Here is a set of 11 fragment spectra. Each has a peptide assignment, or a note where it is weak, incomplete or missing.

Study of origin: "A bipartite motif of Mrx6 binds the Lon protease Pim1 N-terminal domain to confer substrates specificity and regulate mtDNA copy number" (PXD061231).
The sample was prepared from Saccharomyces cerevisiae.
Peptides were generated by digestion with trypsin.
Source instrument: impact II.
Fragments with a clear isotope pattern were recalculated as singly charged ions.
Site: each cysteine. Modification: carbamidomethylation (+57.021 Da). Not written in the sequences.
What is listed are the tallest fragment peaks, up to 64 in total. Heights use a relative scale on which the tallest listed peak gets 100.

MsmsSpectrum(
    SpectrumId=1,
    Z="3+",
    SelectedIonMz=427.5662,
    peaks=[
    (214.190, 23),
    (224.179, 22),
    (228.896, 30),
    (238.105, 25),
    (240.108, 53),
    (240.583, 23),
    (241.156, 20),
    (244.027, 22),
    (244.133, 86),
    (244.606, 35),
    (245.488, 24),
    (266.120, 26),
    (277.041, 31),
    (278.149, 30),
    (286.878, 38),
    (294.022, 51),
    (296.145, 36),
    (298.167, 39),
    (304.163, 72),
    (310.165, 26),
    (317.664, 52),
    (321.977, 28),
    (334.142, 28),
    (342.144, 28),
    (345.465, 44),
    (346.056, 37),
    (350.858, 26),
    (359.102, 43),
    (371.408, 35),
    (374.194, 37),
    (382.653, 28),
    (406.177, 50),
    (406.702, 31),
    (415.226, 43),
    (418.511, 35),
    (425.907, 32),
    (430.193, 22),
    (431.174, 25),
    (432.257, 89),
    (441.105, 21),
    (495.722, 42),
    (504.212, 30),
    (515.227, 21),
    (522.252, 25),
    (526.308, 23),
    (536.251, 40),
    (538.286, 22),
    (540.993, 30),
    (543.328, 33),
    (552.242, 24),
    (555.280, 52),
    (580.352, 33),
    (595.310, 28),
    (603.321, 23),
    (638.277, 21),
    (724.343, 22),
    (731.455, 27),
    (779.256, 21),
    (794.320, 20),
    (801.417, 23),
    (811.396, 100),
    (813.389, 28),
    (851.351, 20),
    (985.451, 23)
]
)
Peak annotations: 244.13: b2 | 298.17: y4++ | 304.16: y2 | 415.23: y3-NH3 | 432.26: y3 | 595.31: y4 | 811.40: y6
Proposed sequence: DKLIDTYKER (95%)
Mods: none
Bond coverage: 5 of 9
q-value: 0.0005

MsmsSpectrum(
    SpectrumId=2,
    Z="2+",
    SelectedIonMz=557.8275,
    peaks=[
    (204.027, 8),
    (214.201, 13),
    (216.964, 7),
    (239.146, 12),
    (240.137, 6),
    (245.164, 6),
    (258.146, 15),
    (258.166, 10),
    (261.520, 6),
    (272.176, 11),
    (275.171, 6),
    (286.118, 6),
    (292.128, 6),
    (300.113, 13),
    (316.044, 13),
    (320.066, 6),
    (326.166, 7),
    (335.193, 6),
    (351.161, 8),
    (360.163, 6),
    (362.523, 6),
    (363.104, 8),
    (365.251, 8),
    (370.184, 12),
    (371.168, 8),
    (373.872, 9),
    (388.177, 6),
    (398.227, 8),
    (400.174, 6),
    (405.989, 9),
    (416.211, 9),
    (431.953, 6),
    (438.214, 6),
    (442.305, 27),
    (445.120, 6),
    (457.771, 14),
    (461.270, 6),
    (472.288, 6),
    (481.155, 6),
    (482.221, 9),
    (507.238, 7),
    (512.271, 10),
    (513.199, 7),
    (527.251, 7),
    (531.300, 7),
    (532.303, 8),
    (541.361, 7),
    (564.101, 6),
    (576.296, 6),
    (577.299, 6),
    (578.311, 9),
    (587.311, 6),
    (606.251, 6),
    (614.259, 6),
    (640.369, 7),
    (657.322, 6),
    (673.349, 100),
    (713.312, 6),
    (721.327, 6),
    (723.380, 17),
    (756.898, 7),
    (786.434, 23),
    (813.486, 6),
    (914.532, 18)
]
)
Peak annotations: 258.15: y2-NH3 | 275.17: y2 | 442.31: b4 | 457.77: y8++ | 461.27: y4 | 576.30: y5 | 673.35: y6 | 786.43: y7 | 914.53: y8
Proposed sequence: SLKLPDSVQK (99%)
Mods: none
Bond coverage: 6 of 9
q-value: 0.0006

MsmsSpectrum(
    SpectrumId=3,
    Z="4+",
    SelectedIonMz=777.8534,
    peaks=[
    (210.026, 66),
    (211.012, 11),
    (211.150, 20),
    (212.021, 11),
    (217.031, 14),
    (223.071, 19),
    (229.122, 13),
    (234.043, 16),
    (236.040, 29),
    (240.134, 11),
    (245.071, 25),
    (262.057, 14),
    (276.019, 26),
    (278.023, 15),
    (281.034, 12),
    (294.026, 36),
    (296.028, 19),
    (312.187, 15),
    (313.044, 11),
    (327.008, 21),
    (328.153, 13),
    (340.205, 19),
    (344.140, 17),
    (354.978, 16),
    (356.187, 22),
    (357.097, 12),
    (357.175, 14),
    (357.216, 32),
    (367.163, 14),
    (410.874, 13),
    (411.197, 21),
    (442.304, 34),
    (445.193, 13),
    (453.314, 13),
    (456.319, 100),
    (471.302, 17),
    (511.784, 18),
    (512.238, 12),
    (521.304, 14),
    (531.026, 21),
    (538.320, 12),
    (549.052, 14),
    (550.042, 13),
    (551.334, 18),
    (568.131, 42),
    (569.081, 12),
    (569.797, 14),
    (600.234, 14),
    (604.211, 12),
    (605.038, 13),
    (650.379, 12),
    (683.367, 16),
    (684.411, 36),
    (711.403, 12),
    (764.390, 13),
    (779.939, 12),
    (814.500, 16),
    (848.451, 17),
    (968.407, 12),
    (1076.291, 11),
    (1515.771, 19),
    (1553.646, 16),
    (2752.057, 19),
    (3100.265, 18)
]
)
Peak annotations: 229.12: b2 | 512.24: b5-H2O | 848.45: y7
Proposed sequence: VEATEEESEELDDIQEGEDINPTEFLK (60%) / something else (40%)

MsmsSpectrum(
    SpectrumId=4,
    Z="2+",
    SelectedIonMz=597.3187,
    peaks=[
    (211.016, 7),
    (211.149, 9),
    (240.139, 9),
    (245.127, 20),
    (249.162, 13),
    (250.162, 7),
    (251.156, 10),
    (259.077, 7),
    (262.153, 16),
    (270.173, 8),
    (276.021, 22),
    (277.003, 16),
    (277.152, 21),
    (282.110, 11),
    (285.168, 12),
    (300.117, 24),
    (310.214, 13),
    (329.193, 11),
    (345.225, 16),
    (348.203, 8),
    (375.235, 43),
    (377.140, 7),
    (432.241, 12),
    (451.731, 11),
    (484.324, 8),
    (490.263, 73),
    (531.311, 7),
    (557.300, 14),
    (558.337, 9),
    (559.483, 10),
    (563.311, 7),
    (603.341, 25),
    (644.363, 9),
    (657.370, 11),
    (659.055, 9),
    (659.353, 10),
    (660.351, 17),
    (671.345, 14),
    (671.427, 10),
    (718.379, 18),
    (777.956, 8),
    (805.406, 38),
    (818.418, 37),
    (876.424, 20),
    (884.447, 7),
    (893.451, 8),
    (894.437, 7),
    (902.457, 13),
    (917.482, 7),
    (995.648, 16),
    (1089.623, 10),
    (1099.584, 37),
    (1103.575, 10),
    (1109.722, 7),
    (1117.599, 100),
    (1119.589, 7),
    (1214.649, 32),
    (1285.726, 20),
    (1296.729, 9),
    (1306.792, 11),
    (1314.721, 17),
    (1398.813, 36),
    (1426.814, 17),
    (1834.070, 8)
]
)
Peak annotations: 249.16: a2 | 277.15: b2 | 345.23: y3 | 557.30: y5 | 671.35: y6 | 818.42: y7 | 917.48: y8
Proposed sequence: YLVFNPDGLR (90%)
Mods: none
Bond coverage: 5 of 9
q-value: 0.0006

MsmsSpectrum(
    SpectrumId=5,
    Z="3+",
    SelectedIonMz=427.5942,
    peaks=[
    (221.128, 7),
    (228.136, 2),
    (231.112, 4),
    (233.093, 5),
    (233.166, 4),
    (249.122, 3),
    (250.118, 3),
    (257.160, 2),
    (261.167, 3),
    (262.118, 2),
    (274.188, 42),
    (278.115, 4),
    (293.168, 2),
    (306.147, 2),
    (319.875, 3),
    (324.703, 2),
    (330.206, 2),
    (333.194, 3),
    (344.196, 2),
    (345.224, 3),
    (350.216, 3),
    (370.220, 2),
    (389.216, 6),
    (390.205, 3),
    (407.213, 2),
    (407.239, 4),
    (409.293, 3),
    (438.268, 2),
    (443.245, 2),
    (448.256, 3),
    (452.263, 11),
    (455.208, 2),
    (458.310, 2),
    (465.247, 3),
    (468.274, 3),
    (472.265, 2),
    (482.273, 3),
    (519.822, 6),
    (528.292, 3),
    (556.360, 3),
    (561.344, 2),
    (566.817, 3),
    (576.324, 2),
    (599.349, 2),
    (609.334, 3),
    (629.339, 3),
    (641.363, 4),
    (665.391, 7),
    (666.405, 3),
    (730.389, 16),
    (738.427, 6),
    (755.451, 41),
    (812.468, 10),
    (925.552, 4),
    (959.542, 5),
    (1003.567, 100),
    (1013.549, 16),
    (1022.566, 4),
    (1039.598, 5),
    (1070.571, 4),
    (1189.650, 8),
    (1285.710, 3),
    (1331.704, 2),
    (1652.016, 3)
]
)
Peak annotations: 345.22: y3 | 458.31: y4 | 519.82: y9++ | 609.33: b5-H2O
Proposed sequence: ELEVRVPIVAR (85%) / something else (15%)
Mods: none
Bond coverage: 3 of 10
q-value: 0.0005

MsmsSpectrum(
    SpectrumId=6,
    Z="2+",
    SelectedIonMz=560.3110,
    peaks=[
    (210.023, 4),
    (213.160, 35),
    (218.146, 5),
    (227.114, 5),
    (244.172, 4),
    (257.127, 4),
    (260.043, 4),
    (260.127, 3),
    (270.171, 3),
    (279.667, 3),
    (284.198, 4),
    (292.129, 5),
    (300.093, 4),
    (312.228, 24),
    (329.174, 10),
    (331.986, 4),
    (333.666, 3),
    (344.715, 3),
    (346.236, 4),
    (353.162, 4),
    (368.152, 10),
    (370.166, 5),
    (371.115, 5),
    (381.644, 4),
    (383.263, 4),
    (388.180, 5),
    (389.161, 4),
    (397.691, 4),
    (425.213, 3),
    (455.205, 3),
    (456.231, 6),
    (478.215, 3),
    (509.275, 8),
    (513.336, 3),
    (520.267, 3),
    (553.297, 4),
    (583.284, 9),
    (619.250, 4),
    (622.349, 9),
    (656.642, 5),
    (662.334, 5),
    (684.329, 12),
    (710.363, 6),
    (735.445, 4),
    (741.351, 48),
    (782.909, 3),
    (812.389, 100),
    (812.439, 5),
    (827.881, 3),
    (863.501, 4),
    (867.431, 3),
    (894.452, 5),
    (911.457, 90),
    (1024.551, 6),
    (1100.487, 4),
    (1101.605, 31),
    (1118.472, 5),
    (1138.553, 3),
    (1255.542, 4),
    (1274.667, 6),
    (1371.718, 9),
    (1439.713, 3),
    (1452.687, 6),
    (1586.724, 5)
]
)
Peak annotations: 218.15: y2 | 257.13: b2 | 368.15: b3-NH3 | 509.28: y4 | 622.35: y5 | 735.45: y6 | 863.50: y7
Proposed sequence: QQQLLYQAK (90%)
Mods: none
Bond coverage: 5 of 8
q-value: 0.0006

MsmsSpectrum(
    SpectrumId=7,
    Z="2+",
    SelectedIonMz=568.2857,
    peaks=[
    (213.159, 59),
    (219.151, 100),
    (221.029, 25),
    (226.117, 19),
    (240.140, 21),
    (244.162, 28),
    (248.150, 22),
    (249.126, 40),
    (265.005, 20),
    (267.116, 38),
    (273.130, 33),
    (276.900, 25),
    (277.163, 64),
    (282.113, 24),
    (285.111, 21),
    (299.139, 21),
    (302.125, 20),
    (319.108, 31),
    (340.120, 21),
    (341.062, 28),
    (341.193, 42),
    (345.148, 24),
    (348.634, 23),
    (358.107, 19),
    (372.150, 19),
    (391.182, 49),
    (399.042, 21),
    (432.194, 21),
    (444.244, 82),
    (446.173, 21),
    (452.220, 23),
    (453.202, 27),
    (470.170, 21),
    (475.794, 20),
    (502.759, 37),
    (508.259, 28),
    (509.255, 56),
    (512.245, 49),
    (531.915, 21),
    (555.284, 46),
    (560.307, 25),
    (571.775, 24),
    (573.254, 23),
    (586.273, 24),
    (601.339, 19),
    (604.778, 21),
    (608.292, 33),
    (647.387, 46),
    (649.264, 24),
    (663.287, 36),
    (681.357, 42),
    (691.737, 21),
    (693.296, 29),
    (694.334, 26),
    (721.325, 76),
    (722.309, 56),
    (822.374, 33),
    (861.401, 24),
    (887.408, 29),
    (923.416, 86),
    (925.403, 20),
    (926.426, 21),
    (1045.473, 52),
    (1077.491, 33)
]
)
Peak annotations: 213.16: b2 | 391.18: y3 | 453.20: y8-H2O++ | 721.33: y6 | 822.37: y7 | 923.42: y8
Proposed sequence: LVTTGCIDEK (90%)
Mods: only the fixed ones
Bond coverage: 4 of 9
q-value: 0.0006

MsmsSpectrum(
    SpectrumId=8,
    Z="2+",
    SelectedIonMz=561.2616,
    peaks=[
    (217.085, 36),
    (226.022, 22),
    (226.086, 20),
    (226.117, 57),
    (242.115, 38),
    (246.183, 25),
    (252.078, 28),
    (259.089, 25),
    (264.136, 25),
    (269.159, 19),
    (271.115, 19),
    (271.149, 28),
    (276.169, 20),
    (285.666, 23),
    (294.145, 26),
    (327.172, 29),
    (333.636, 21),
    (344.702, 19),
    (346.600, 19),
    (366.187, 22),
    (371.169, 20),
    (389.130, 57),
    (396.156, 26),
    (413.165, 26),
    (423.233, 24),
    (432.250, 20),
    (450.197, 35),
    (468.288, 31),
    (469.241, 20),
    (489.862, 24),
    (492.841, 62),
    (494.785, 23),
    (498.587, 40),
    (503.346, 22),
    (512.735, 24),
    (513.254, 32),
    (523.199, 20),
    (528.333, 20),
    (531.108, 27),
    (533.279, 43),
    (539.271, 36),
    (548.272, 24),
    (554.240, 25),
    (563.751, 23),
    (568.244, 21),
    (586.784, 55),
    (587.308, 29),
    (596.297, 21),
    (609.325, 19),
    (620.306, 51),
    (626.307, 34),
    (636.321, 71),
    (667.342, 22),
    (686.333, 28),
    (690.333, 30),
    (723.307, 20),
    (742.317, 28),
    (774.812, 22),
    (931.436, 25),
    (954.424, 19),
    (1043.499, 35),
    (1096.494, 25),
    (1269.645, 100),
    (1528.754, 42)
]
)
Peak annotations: 294.15: y2 | 389.13: b4 | 533.28: y5 | 620.31: y6
Proposed sequence: GDTDISPAAM[+15.9949]K (90%)
Mods: oxidation on M10
Bond coverage: 4 of 10
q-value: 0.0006

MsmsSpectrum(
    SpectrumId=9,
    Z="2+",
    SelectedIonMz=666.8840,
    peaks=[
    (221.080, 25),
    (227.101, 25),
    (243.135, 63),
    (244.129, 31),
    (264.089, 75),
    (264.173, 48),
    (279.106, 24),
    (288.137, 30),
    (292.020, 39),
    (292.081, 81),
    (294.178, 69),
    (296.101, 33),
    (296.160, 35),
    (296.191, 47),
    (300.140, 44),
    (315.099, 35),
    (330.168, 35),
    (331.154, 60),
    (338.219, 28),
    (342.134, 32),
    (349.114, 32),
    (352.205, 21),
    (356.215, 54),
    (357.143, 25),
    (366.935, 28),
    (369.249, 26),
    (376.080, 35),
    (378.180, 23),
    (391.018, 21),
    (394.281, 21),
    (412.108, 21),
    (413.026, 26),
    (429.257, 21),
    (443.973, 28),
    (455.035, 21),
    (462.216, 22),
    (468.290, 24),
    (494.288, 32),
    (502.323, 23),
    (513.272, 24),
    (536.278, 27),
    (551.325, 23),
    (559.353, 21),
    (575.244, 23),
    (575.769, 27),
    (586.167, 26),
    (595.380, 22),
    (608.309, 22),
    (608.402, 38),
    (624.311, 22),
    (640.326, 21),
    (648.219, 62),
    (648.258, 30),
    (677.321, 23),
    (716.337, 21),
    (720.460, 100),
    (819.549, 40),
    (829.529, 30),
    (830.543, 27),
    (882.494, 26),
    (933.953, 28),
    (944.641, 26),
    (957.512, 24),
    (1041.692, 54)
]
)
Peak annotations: 292.08: b2 | 502.32: y4 | 829.53: y7 | 1041.69: y9
Proposed sequence: MCVITILELLK (90%)
Mods: only the fixed ones
Bond coverage: 3 of 10
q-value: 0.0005

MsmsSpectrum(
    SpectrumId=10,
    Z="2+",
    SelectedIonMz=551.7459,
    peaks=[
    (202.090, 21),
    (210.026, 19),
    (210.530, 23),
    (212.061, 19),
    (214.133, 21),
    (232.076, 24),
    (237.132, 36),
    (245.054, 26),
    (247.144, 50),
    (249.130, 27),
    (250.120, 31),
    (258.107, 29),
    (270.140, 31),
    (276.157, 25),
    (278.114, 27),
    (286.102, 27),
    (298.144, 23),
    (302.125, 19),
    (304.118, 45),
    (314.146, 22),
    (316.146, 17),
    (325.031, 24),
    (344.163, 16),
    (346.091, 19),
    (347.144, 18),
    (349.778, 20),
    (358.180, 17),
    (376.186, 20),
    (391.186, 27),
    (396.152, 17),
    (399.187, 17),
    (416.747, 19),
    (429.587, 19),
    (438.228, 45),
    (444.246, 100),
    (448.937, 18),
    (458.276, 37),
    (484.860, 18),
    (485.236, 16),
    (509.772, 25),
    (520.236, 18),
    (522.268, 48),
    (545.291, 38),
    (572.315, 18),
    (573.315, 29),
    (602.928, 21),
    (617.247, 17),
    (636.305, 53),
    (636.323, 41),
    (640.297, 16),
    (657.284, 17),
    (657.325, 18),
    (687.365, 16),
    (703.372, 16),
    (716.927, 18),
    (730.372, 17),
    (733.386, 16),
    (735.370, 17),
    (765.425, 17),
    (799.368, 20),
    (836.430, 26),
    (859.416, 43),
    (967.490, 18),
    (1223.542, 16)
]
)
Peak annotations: 286.10: b3-H2O | 304.12: b3 | 391.19: y6-H2O++ | 458.28: y4-CH4SO | 522.27: y4 | 572.32: y5-CH4SO | 636.31: y5 | 799.37: y6 | 836.43: y7-CH4SO
Proposed sequence: SDTYNSIM[+15.9949]R (90%)
Mods: oxidation on M8
Bond coverage: 3 of 8
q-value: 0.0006

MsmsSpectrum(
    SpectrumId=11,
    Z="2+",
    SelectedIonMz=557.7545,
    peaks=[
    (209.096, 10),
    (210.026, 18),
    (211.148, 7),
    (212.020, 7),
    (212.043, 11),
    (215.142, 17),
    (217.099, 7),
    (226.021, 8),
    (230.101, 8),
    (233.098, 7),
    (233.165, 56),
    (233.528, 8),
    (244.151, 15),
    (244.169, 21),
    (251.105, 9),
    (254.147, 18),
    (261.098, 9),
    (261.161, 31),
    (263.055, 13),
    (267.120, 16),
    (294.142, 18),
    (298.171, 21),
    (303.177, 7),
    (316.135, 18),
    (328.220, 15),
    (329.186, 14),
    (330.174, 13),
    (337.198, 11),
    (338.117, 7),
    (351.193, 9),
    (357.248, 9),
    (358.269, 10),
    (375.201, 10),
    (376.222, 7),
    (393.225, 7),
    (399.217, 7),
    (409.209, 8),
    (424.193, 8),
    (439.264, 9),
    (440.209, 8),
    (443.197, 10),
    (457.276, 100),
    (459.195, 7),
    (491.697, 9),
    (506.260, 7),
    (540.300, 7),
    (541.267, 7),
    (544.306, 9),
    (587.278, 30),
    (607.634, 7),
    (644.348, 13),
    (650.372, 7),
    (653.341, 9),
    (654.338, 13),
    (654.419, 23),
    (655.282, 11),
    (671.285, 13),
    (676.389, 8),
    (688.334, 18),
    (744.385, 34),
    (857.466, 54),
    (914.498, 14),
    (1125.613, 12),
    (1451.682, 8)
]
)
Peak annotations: 671.29: y5
Proposed sequence: VNMVM[+15.9949]DSFR (35%) / VNM[+15.9949]VMDSFR (25%) / something else (40%)
The fragments leave the site open.